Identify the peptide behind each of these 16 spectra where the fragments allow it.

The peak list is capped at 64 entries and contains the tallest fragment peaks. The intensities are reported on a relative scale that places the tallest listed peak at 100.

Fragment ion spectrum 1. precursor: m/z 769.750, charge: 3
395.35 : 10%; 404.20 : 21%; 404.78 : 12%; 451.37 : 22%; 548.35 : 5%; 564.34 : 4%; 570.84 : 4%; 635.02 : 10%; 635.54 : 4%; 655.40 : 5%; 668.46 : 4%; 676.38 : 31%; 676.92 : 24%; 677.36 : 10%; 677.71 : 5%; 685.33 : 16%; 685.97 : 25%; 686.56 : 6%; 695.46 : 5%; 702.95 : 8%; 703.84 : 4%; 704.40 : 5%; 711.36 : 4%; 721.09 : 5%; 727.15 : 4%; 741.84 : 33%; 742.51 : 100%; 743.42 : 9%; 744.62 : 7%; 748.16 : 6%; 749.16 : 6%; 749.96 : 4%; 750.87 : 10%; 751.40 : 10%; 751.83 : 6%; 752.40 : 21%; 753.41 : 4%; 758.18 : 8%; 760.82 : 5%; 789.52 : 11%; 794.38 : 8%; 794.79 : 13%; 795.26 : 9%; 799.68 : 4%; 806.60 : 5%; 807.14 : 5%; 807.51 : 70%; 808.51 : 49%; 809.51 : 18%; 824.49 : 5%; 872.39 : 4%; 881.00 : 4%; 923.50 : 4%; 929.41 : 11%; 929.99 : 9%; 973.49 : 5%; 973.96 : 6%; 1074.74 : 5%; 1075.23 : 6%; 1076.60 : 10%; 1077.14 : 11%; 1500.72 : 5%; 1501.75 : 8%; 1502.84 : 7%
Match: [TMTpro]-EFLFNAIETMPC[Carbamidomethyl]VK[TMTpro]
Confidence: toss-up, 60%
Measured neutral mass: 2306.228 Da
Explained peaks: 404.20 y4++ | 451.37 y1 | 635.02 b8++ | 676.38 b9-H2O++ or b3-H2O | 676.92 y9++ | 685.33 b9++ | 741.84 b10-H2O++ | 750.87 b10++ | 789.52 y4-H2O | 799.68 b11++ | 807.51 y4 | 1500.72 b10

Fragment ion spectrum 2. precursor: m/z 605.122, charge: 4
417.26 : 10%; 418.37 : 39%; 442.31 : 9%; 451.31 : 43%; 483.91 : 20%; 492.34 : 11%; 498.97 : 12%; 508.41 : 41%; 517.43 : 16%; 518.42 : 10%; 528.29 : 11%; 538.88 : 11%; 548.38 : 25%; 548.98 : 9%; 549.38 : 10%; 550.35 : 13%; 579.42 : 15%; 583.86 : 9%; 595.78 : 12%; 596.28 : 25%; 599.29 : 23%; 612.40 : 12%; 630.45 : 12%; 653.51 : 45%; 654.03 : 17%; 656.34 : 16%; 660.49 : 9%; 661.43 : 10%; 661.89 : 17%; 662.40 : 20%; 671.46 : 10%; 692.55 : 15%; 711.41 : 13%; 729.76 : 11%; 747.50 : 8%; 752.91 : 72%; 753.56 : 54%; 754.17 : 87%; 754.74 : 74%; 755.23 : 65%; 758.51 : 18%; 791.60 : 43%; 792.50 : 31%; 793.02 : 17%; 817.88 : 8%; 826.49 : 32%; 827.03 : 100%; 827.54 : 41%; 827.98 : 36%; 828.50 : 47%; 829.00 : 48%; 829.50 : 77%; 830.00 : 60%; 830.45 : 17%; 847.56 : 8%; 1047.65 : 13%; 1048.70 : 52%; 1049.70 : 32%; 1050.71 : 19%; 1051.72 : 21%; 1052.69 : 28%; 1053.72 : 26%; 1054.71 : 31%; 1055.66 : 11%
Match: [TMTpro]-RTAAENEFVVLK[TMTpro]K[TMTpro]
Confidence: very likely, 90%
Bonds covered: 6 of 12
Measured neutral mass: 2416.459 Da
Explained peaks: 417.26 b5++ | 451.31 y1 | 498.97 y3++ | 538.88 b7++ | 612.40 b8++ | 661.89 b9++ | 671.46 y6++ | 711.41 b10++ | 793.02 y8++

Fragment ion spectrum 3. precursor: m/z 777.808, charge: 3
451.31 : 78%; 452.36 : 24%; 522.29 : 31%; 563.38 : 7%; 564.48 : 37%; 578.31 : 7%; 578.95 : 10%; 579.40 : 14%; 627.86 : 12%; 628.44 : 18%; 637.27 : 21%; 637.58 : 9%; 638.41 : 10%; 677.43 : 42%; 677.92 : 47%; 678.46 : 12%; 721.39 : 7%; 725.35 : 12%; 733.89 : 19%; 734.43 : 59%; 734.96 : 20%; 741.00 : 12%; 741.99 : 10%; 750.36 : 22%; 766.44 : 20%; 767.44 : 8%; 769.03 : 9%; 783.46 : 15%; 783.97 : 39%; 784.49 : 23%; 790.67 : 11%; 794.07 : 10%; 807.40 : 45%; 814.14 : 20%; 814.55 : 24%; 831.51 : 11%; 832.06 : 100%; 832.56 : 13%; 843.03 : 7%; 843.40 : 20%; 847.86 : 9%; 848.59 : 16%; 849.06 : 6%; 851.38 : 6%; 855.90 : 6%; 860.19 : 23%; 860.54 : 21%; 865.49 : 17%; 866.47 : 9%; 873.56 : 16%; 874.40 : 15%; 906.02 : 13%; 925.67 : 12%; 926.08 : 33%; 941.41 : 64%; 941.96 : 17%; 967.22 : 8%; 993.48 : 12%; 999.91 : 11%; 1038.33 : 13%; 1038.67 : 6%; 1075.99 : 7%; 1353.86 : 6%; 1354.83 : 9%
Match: [TMTpro]-QLLLTPNAVVIVEDAK[TMTpro]
Confidence: very likely, 90%
Bonds covered: 9 of 15
Measured neutral mass: 2330.402 Da
Explained peaks: 451.31 y1 | 452.36 y1 isotope | 522.29 y2 | 578.31 b8++ | 627.86 b9++ | 637.27 y3 | 677.92 b10++ | 734.43 b11++ | 766.44 y4 | 767.44 y4 isotope | 783.97 b12++ | 847.86 b13++ | 865.49 y5 | 866.47 y5 isotope | 873.56 b5 | 906.02 b14++ | 941.41 b15++ | 1353.86 b10

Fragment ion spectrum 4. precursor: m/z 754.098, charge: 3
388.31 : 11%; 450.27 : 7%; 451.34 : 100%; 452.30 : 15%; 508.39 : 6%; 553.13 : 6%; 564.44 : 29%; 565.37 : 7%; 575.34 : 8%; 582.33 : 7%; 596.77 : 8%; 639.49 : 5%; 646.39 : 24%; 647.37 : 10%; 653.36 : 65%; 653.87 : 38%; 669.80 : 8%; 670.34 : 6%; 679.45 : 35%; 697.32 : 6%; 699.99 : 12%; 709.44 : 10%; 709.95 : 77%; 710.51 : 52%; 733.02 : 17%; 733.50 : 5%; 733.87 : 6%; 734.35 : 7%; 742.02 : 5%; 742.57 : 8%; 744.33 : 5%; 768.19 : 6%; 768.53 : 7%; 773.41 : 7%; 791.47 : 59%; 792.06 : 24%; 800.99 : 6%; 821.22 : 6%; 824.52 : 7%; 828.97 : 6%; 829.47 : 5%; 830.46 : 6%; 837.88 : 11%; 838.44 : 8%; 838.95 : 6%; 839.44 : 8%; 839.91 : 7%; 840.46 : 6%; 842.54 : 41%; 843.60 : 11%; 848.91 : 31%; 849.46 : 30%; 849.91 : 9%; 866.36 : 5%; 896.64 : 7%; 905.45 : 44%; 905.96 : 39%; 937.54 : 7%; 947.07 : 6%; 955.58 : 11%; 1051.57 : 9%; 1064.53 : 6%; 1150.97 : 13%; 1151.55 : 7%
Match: [TMTpro]-AAQAPSSFQLLYDLK[TMTpro]
Confidence: near certain, 99%
Bonds covered: 10 of 14
Measured neutral mass: 2259.272 Da
Explained peaks: 450.27 b7-H2O++ | 451.34 y1 | 452.30 y1 isotope | 564.44 y2 | 565.37 y2 isotope | 575.34 b3 | 596.77 b9++ | 646.39 b4 | 647.37 b4 isotope | 653.36 b10++ | 679.45 y3 | 709.95 b11++ | 791.47 b12++ | 824.52 y4-H2O | 830.46 b6 | 839.91 b13-H2O++ | 842.54 y4 | 848.91 b13++ | 905.45 b14++ | 937.54 y5-H2O | 955.58 y5 | 1051.57 y6-NH3 | 1064.53 b8

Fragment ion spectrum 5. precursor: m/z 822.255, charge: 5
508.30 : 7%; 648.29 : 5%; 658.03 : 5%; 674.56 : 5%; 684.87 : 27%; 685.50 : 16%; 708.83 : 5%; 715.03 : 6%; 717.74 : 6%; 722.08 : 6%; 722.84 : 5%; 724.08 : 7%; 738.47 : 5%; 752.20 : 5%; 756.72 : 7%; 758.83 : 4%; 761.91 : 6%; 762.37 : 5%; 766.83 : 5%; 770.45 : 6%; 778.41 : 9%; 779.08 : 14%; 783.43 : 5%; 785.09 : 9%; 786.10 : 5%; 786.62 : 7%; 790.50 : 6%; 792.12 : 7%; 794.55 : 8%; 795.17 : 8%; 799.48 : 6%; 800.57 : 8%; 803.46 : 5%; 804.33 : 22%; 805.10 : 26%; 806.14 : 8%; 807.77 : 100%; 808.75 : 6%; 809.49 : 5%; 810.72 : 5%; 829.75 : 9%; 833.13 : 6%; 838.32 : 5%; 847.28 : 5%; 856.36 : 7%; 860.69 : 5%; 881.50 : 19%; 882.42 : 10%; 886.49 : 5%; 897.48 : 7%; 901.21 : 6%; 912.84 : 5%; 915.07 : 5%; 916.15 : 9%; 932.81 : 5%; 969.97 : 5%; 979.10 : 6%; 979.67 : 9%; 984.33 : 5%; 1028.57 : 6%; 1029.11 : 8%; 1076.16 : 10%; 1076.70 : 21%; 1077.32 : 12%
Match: [TMTpro]-EVK[TMTpro]GDLENAFLNLVQC[Carbamidomethyl]IQNK[TMTpro]PLYFADR
Confidence: very likely, 90%
Bonds covered: 3 of 26
Measured neutral mass: 4106.239 Da
Explained peaks: 508.30 y4 | 778.41 y10++ | 881.50 y7 | 882.42 y7 isotope | 1076.16 b14++ or y15-H2O++

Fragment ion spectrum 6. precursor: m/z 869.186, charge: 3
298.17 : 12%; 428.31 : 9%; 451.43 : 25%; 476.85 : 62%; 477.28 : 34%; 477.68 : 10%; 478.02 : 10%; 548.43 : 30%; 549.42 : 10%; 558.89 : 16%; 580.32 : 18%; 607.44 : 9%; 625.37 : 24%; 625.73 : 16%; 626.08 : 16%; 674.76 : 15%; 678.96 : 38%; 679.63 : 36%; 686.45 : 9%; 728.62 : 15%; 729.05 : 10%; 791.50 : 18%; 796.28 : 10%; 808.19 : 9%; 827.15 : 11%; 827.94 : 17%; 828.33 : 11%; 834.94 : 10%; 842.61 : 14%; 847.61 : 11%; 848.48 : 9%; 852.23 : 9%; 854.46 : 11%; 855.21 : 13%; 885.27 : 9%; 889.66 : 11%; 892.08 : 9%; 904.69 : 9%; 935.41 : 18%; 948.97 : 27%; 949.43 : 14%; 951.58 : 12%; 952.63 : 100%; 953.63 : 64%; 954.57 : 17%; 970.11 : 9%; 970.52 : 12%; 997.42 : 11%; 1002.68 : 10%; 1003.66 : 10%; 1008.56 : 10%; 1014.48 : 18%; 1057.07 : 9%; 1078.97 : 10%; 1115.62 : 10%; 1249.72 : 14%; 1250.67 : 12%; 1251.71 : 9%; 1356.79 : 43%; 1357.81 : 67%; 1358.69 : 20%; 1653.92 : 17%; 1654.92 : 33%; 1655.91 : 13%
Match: [TMTpro]-LLDLENIQIPEAPPPIPK[TMTpro]
Confidence: very likely, 90%
Bonds covered: 7 of 17
Measured neutral mass: 2604.536 Da
Explained peaks: 428.31 y5++ | 451.43 y1 | 476.85 y6++ | 548.43 y2 | 549.42 y2 isotope | 625.37 y9++ | 678.96 b9++ | 827.94 b12++ | 952.63 y6 | 953.63 y6 isotope | 1002.68 b6 | 1115.62 b7 | 1249.72 y9 | 1250.67 y9 isotope | 1356.79 b9 | 1653.92 b12

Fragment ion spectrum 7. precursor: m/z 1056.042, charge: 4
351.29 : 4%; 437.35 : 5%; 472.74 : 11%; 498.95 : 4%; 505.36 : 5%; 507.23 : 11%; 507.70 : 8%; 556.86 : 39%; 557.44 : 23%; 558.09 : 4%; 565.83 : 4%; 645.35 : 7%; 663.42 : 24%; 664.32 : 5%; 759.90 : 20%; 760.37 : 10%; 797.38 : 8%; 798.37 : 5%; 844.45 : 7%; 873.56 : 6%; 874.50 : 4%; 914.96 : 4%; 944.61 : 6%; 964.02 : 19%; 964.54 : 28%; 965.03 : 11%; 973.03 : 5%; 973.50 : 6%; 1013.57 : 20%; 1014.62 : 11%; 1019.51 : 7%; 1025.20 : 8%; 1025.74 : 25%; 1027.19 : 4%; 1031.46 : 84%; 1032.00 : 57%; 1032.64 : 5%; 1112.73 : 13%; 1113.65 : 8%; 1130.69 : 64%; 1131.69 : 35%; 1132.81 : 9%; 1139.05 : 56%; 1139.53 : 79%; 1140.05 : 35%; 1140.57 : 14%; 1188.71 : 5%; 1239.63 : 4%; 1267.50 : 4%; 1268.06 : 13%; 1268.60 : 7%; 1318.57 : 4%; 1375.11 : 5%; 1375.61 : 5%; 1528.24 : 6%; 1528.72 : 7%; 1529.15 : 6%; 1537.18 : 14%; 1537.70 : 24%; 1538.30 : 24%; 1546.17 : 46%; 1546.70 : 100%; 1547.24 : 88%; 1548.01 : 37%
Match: [TMTpro]-TVGTPIASVPGSTNTGTVPGSEK[TMTpro]DSDSMETEEK[TMTpro]
Confidence: very likely, 90%
Bonds covered: 10 of 32
Measured neutral mass: 4220.139 Da
Explained peaks: 472.74 b7++ | 505.36 b2 | 645.35 b4-H2O | 663.42 b4 | 664.32 b4 isotope | 760.37 b5 | 873.56 b6 | 874.50 b6 isotope | 944.61 b7 | 964.02 b18-H2O++ | 973.03 b18++ | 1013.57 b8-H2O | 1014.62 b8-H2O isotope | 1031.46 y24+++ or b8 | 1112.73 b9-H2O | 1113.65 b9-H2O isotope | 1130.69 b9 | 1131.69 b9 isotope | 1139.05 y15++ | 1188.71 y16++ | 1268.06 y18++ | 1375.11 y20++ | 1537.18 y24-H2O++ | 1546.70 y24++

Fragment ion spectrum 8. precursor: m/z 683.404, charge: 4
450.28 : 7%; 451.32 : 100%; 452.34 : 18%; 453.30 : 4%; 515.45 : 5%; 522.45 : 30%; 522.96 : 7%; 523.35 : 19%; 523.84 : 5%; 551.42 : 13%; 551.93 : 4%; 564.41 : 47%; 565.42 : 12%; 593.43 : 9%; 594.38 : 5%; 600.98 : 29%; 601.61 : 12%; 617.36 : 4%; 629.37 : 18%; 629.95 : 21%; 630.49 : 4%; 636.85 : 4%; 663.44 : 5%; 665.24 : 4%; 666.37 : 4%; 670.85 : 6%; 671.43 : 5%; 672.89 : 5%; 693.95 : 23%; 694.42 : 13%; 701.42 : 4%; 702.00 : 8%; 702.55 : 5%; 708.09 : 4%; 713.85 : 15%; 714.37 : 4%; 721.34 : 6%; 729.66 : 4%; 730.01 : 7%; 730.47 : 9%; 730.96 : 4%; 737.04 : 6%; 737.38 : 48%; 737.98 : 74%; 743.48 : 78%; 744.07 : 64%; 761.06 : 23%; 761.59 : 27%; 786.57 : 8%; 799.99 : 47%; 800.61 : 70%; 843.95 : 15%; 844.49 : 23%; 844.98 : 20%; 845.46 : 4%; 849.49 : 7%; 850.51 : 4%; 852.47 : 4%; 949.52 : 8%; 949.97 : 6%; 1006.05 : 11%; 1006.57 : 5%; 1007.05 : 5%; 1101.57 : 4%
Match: [TMTpro]-LLAALLEDEGGSGRPLLQAAK[TMTpro]
Confidence: near certain, 99%
Bonds covered: 11 of 20
Measured neutral mass: 2729.587 Da
Explained peaks: 451.32 y1 | 452.34 y1 isotope | 522.45 y2 | 593.43 y3 | 600.98 y8++ | 629.37 y9++ | 672.89 y10++ | 693.95 b11++ | 701.42 y11++ | 730.01 y12++ | 737.38 b12++ | 786.57 b5 | 843.95 b14++ | 1006.05 b17++

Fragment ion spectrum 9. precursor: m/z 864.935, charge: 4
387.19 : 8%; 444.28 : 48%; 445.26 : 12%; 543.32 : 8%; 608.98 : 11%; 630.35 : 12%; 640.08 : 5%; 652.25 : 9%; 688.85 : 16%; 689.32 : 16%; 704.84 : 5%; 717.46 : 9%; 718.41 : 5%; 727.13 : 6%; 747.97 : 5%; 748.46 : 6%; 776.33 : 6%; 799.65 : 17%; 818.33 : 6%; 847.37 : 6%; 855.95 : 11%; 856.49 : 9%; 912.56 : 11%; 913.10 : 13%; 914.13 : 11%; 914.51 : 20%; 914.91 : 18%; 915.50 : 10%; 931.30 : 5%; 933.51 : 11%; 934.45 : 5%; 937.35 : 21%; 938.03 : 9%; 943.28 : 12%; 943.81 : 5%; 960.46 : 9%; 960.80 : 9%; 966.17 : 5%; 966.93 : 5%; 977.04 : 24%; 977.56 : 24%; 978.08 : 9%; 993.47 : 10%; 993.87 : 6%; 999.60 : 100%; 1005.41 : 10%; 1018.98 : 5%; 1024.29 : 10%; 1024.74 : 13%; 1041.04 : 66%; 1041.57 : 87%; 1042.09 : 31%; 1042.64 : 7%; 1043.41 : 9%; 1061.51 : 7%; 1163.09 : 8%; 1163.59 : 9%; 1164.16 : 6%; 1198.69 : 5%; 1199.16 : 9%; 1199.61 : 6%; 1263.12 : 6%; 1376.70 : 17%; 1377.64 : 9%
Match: [TMTpro]-SEPVK[TMTpro]EESSELEQPFAQDTSSVGPDR
Confidence: near certain, 99%
Bonds covered: 15 of 25
Measured neutral mass: 3455.711 Da
Explained peaks: 387.19 y3 | 444.28 y4 | 445.26 y4 isotope | 543.32 y5 | 630.35 y6 | 640.08 b6++ | 688.85 y13++ | 717.46 y7 or b4 | 747.97 b8++ | 818.33 y8 | 855.95 b10++ | 912.56 b11++ | 914.51 y22+++ | 933.51 y9 | 934.45 y9 isotope | 977.04 b12++ | 1041.04 b13++ | 1061.51 y10 | 1163.59 b15++ | 1198.69 b16++ | 1376.70 y13 | 1377.64 y13 isotope

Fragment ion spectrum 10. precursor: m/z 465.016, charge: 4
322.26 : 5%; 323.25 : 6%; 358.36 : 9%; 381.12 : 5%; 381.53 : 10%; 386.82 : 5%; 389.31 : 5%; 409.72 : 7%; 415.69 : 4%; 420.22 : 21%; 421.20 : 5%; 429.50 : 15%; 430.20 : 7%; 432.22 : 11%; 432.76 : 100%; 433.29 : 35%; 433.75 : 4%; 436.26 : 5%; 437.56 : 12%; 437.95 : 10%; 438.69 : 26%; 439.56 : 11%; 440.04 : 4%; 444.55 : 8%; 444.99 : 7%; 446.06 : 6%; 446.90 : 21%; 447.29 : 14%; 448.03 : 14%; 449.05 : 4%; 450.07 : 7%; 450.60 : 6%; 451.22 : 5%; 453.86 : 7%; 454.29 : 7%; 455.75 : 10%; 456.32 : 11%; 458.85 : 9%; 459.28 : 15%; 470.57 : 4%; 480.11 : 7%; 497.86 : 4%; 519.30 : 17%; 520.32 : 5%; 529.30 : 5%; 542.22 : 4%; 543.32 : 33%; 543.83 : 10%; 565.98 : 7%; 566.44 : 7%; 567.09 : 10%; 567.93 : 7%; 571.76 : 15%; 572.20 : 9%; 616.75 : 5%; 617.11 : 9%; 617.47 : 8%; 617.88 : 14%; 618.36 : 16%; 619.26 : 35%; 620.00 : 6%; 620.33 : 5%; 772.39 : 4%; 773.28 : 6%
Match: [TMTpro]-RYNIPHGPVVGSTR
Confidence: very likely, 90%
Bonds covered: 5 of 13
Measured neutral mass: 1856.035 Da
Explained peaks: 358.36 y7++ | 420.22 y4 | 421.20 y4 isotope | 433.29 a1 | 519.30 y5 | 520.32 y5 isotope | 543.32 b6++ | 571.76 b7++ | 618.36 y6 | 772.39 y8

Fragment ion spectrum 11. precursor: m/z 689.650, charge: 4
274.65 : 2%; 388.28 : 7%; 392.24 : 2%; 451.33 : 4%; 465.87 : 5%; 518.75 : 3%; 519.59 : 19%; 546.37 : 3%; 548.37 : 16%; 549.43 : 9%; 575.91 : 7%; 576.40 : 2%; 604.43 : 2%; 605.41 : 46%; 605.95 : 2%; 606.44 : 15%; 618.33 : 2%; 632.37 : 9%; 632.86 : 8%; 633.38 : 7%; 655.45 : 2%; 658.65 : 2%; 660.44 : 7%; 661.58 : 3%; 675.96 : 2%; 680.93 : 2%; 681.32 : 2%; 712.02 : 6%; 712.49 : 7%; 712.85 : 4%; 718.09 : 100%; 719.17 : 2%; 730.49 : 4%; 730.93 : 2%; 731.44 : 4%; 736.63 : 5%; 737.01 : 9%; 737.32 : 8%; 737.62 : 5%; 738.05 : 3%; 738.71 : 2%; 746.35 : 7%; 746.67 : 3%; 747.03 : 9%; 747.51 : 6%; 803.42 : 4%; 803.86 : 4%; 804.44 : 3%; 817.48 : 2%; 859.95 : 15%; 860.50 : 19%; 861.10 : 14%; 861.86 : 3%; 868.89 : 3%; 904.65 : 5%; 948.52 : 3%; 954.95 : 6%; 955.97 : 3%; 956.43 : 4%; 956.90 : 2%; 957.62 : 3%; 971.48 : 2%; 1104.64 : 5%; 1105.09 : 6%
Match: [TMTpro]-SPQISMSDIDLNLK[TMTpro]GPK[TMTpro]
Confidence: near certain, 99%
Bonds covered: 9 of 16
Measured neutral mass: 2754.571 Da
Explained peaks: 392.24 b1 | 451.33 y1 | 519.59 y4++ | 548.37 y2 | 605.41 y3 | 632.37 b9++ | 712.49 b4-H2O | 730.49 b4 | 737.32 b11-H2O++ | 747.03 y8++ | 817.48 b5 | 859.95 b13++ | 904.65 y11++ | 948.52 b6 | 1104.64 b15++

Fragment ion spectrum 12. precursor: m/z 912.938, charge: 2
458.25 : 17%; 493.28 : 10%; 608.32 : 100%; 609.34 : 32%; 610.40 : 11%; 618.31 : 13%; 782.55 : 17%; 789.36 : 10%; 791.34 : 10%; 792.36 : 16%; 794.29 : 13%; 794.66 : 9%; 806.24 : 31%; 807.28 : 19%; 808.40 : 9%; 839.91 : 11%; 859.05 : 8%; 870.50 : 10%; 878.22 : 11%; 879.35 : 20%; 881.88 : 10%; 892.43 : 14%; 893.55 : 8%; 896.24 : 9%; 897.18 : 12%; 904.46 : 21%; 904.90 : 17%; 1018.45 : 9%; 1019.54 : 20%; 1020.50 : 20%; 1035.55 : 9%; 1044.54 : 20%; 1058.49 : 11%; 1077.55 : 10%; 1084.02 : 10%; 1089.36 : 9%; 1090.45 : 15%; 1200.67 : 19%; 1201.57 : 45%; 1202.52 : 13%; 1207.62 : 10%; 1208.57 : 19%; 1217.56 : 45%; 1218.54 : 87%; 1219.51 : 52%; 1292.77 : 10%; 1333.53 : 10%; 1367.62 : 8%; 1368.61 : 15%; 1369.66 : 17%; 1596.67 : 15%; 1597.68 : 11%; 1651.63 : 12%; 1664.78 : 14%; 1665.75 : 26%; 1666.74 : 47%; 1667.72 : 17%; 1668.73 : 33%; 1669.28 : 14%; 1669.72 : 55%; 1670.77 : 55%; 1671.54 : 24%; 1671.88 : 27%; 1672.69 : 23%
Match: [TMTpro]-GMDQGLLGMC[Carbamidomethyl]PGER
Confidence: very likely, 90%
Bonds covered: 5 of 13
Measured neutral mass: 1823.861 Da
Explained peaks: 458.25 y4 | 493.28 b2 | 608.32 b3 | 609.34 b3 isotope | 618.31 y5 | 806.24 y7 | 807.28 y7 isotope | 1019.54 b7 | 1058.49 b8-H2O | 1207.62 b9 | 1217.56 y11 | 1367.62 b10

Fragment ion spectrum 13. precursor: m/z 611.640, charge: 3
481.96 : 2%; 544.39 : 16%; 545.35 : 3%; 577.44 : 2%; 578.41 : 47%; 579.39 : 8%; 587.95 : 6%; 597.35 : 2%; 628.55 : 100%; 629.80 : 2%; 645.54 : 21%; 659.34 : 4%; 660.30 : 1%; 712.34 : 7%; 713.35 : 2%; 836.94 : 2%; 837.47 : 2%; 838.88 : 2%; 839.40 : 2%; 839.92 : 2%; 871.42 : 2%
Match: [TMTpro]-GTDVREPDDSPQGR
Confidence: very likely, 90%
Bonds covered: 4 of 13
Measured neutral mass: 1831.898 Da
Explained peaks: 544.39 y5 | 545.35 y5 isotope | 578.41 b3 | 579.39 b3 isotope | 587.95 b8++ | 628.55 y11++ | 645.54 b9++ | 871.42 y8

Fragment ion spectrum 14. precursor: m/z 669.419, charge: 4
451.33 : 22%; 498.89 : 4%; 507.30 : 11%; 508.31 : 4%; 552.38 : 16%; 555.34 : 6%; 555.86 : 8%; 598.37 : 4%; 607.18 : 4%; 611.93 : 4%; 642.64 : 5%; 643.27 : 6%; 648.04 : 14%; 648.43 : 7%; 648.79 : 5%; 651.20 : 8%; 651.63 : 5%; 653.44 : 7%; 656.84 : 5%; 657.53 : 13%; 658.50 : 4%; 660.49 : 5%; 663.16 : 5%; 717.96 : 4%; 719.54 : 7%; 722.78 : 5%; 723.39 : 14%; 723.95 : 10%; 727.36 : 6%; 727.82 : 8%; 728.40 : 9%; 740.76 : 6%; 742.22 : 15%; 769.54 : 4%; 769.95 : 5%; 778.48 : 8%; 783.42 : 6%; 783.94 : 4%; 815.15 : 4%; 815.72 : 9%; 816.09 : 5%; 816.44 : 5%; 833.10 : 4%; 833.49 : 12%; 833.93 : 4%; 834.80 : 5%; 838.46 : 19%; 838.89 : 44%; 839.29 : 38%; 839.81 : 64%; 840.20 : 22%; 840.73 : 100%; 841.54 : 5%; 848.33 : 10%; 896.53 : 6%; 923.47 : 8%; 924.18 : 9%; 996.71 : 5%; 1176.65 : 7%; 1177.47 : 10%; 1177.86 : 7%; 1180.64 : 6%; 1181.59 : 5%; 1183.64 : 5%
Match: [TMTpro]-SDQK[TMTpro]QEQLLLK[TMTpro]K[TMTpro]
Confidence: near certain, 99%
Bonds covered: 5 of 11
Measured neutral mass: 2673.647 Da
Explained peaks: 451.33 y1 | 507.30 b2 | 508.31 b2 isotope | 742.22 b11+++ | 783.42 b8++ | 839.81 b9++ | 896.53 b10++ | 996.71 y3

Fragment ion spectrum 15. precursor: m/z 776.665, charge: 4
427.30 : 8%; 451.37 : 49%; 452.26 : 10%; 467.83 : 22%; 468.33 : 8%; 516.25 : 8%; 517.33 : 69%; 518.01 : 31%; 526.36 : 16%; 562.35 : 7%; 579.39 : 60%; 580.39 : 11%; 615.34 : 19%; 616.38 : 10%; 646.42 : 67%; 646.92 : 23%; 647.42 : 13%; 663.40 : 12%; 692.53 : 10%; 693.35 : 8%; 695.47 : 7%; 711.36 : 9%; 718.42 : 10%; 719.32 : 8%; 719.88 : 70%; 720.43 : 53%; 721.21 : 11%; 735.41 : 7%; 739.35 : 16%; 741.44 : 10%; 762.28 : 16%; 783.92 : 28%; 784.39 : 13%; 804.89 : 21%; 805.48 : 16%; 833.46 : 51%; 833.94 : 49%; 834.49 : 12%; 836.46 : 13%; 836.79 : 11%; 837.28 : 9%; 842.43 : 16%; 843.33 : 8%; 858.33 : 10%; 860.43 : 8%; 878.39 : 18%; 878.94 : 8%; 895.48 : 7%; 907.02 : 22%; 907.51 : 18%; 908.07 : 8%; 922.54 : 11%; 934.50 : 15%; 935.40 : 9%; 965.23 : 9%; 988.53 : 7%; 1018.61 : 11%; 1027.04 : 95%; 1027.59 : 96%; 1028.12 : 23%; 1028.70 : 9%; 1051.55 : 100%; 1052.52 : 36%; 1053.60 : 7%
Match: [TMTpro]-GIGMGMTVPISFAVFPNEDGSLQK[TMTpro]
Confidence: very likely, 90%
Bonds covered: 12 of 23
Measured neutral mass: 3102.631 Da
Explained peaks: 451.37 y1 | 452.26 y1 isotope | 562.35 y2-NH3 | 579.39 y2 | 580.39 y2 isotope | 646.42 y9++ | 663.40 b4 | 692.53 y3 | 719.88 y10++ | 720.43 b5 | 783.92 b13++ | 804.89 y12++ | 833.46 b14++ | 836.46 y5 | 878.39 y13++ | 907.02 b15++ | 934.50 b7-H2O or y6-NH3 | 1027.04 y16++ | 1051.55 b8 | 1052.52 b8 isotope

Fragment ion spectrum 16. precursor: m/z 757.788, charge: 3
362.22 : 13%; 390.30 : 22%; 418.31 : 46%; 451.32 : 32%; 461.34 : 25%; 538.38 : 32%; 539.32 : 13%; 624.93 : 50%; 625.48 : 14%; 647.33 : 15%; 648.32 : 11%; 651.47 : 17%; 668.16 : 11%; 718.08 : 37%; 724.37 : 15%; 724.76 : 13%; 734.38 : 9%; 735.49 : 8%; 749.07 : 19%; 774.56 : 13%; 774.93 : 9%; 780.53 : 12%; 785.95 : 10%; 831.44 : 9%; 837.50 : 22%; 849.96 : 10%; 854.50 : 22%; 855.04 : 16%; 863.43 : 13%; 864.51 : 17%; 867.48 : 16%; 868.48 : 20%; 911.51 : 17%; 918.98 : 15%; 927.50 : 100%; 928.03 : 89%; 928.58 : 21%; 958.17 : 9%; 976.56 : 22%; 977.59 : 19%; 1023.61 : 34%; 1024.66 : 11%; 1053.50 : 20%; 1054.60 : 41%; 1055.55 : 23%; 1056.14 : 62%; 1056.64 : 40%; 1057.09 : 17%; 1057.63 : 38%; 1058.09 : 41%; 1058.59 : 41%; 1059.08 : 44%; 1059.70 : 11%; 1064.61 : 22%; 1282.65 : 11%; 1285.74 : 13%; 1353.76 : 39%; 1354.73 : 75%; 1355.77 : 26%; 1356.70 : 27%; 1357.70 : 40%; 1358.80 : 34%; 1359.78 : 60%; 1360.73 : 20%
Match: [TMTpro]-IPGEK[TMTpro]DSVIC[Carbamidomethyl]LK[TMTpro]
Confidence: near certain, 99%
Bonds covered: 7 of 11
Measured neutral mass: 2270.342 Da
Explained peaks: 390.30 a1 | 418.31 b1 | 451.32 y1 | 624.93 b6++ | 718.08 b8++ | 724.37 y3 | 774.56 b9++ | 785.95 y8++ | 837.50 y4 | 854.50 b10++ | 911.51 b11++ | 927.50 y11++ | 1023.61 y6 | 1024.66 y6 isotope

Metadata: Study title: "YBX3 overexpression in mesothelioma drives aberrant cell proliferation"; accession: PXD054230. The sample was sourced from Homo sapiens. The study examines changes in RNA-binding proteins in malignant pleural mesothelioma using orthogonal organic phase separation (OOPS). Interfaces (RNA-bound proteins) and inputs (total proteome) of three patient-derived mesothelioma cell lines and healthy primary control cells grown under standard conditions were TMT-multiplexed and analysed, with each deposited result covering all cell lines. Recorded for this sample: material: cultured cells; mixed conditions: mesothelioma patient-derived cell lines 7T, 8T, 13T and healthy primary control cells. Protease for the digest: trypsin. Instrument and fragmentation method: Orbitrap Fusion Lumos, CID. MS2 resolution: low (0.5 m/z tolerance).